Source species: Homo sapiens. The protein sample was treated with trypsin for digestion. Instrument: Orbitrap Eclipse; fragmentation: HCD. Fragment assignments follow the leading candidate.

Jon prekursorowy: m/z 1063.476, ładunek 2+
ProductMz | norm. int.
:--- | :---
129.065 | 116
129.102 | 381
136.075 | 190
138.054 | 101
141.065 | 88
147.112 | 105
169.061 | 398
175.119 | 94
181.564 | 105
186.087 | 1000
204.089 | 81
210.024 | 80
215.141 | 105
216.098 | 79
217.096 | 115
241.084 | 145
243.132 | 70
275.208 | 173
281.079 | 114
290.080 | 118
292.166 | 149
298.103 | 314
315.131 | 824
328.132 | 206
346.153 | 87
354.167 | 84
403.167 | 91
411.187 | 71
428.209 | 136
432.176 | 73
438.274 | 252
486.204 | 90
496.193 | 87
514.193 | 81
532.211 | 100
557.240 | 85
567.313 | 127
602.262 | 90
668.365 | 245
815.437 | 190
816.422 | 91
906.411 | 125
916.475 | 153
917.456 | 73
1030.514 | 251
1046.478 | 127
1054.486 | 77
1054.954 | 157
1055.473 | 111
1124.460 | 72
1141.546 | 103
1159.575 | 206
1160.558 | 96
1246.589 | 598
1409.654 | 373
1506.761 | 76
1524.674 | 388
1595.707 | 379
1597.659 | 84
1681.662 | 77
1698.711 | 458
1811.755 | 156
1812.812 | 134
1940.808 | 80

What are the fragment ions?
147.112 (y1), 275.208 (y2), 438.274 (y3), 567.313 (y4), 668.365 (y5), 815.437 (y6), 916.475 (y7), 1030.514 (y8), 1159.575 (y9), 1246.589 (y10), 1409.654 (y11), 1524.674 (y12), 1595.707 (y13), 1698.711 (y14), 906.411 (y15^2), 186.087 (b2), 315.131 (b3), 428.209 (b4), 602.262 (b6), 129.102 (y1-18), 1141.546 (y9-18), 169.061 (b2-17), 298.103 (b3-17), 411.187 (b4-17), 514.193 (b5-17), 1054.486 (p-18^2), 1054.954 (p-17^2), 215.141 (EL-28 internal), 216.098 (NT internal), 243.132 (EL internal), 290.080 (CAD internal), 292.166 (YK internal), 136.075 (Imm-Y)

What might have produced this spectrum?
GQELCADYSENTFTEYKK
Certainty: 0.99